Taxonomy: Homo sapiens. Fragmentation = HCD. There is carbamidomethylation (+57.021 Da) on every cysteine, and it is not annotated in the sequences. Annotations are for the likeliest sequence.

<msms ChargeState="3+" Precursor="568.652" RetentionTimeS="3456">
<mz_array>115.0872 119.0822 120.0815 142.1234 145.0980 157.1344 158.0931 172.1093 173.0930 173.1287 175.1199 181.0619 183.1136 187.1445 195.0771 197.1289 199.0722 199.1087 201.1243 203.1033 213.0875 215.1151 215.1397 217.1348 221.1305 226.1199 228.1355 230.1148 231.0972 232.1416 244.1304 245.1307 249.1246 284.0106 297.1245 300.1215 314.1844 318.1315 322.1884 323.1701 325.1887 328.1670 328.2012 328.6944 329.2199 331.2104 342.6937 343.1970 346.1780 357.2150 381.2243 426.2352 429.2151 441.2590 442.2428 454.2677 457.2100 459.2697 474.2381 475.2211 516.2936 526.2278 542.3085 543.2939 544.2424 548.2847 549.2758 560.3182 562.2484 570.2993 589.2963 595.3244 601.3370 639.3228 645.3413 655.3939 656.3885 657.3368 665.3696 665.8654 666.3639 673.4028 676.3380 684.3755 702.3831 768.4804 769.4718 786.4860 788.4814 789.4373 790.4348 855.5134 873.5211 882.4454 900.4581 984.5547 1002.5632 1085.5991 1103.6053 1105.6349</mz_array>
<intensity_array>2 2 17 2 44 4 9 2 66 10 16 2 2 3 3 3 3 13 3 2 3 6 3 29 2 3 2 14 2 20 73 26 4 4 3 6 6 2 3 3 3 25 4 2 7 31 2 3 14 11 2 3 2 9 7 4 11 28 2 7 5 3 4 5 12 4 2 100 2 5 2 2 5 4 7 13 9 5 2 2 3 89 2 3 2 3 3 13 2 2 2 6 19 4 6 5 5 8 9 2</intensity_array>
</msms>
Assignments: y1 at 175.1199, y2 at 232.1416, y3 at 331.2104, y4 at 459.2697, y5 at 560.3182, y6 at 673.4028, y7 at 786.4860, y8 at 873.5211, y9 at 1002.5632, y10 at 1103.6053, b2 at 173.0930, b3 at 244.1304, b4 at 357.2150, b5 at 454.2677, b6 at 601.3370, b7 at 702.3831, y1-17 at 158.0931, y2-17 at 215.1151, y3-17 at 314.1844, y4-18 at 441.2590, y4-17 at 442.2428, y5-18 at 542.3085, y5-17 at 543.2939, y6-18 at 655.3939, y6-18(2+) at 328.2012, y6-17(2+) at 328.6944, y7-18 at 768.4804, y8-18 at 855.5134, y9-18 at 984.5547, y10-18 at 1085.5991, y12-18(2+) at 665.3696, b3-18 at 226.1199, b7-18 at 684.3755, b9-18 at 900.4581, a2 at 145.0980, a4 at 329.2199, int SI-28 at 173.1287, int SI-18 at 183.1136, int LT-28 at 187.1445, int LT-18 at 197.1289, int SI at 201.1243, int TQ[+0.9840]-28 at 203.1033, int TQ[+0.9840]-18 at 213.0875, int LT at 215.1397, int PF-28 at 217.1348, int FT-28 at 221.1305, int QV at 228.1355, int TQ at 230.1148, int TQ[+0.9840] at 231.0972, int PF at 245.1307, int FT at 249.1246, int TQ[+0.9840]S-18 at 300.1215, int TQ[+0.9840]S at 318.1315, int LTQ-18 at 325.1887, int PFT-18 at 328.1670, int LTQ at 343.1970, int PFT at 346.1780, int PFTQ[+0.9840] at 475.2211, immonium F at 120.0815, y12-18(2+) 13C at 665.8654
Match: TAALPFTQ[+0.9840]SILTQVGR (0.99)
Modified residues: deamidation on Q8
Calculated mass: 1702.9254 Da
Source protein: TBC1 domain family member 25 (TBC1D25, Q3MII6)
Location: 160-175
Taxon: Homo sapiens
Observed mass: 1702.934 Da